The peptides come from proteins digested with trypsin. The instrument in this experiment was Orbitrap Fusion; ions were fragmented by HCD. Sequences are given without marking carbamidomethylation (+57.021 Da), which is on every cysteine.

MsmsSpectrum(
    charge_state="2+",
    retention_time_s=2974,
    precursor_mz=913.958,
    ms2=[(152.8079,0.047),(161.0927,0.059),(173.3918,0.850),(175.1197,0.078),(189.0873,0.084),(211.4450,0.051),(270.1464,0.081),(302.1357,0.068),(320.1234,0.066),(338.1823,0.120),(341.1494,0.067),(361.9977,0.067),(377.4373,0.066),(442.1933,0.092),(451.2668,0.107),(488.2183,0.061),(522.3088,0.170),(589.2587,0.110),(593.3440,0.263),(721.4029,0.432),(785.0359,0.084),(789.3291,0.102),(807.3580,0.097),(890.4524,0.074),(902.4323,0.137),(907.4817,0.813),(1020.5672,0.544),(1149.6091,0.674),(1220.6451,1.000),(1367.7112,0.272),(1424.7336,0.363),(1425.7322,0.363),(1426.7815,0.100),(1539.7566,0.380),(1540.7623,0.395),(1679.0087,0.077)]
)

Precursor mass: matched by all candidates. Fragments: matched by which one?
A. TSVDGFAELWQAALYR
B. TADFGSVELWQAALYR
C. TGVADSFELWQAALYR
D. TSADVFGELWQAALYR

Answer: A

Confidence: high
Fragment matches:
- y1, 175.1197
- y2, 338.1823
- y3, 451.2668
- y4, 522.3088
- y5, 593.3440
- y6, 721.4029
- y7, 907.4817
- y8, 1020.5672
- y9, 1149.6091
- y10, 1220.6451
- y11, 1367.7112
- y12, 1424.7336
- y13, 1539.7566
- b2, 189.0873
- b8, 807.3580
- y7-NH3, 890.4524
- b3-H2O, 270.1464
- b5-H2O, 442.1933
- b6-H2O, 589.2587
- b9-H2O, 902.4323
- a2, 161.0927
- internal-SVD, 302.1357
- internal-DGF, 320.1234
- y12 isotope, 1425.7322
- y13 isotope, 1540.7623